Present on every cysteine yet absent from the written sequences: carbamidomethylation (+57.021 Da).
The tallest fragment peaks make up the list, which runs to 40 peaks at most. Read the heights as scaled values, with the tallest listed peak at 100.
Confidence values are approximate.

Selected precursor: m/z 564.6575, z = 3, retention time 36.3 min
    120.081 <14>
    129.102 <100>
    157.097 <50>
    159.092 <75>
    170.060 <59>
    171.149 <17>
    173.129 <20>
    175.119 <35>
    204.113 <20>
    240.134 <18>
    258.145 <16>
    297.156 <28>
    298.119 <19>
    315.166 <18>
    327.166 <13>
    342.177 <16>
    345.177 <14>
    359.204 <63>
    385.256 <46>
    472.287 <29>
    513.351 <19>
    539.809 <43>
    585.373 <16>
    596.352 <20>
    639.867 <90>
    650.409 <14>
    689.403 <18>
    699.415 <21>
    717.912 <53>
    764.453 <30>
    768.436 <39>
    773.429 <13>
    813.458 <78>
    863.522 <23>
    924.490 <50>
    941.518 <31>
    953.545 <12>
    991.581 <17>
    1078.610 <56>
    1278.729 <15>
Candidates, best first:
* (+43.01)-LTGVSISQVNHKPLR - high
Calculated mass: 1690.9479 Da | Backbone bonds with an ion: 13 of 14 | Species: Homo sapiens | Neutral mass: 1690.951 Da
What each peak is: 129.102 -> a1, 157.097 -> b1, 175.119 -> y1, 240.134 -> b2-H2O, 258.145 -> b2, 297.156 -> b3-H2O, 315.166 -> b3, 342.177 -> int QVN, 345.177 -> int TGVS, 385.256 -> y3, 513.351 -> y4, 539.809 -> y9(2+), 596.352 -> y10(2+), 639.867 -> y11(2+), 650.409 -> y5, 689.403 -> y12(2+), 717.912 -> y13(2+), 764.453 -> y6, 768.436 -> y14(2+), 863.522 -> y7, 991.581 -> y8, 1078.610 -> y9, 1278.729 -> y11

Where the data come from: Sample source (organism): Homo sapiens. Sample details: clinical group: histologically normal; time: adult; material: natural killer cells; extract: basic reversed-phase peptide fractionation; method: basic reversed-phase fractionation, LTQ Orbitrap Elite; fraction: 01. Peptides were produced with trypsin as the protease. Fragmentation was done with HCD.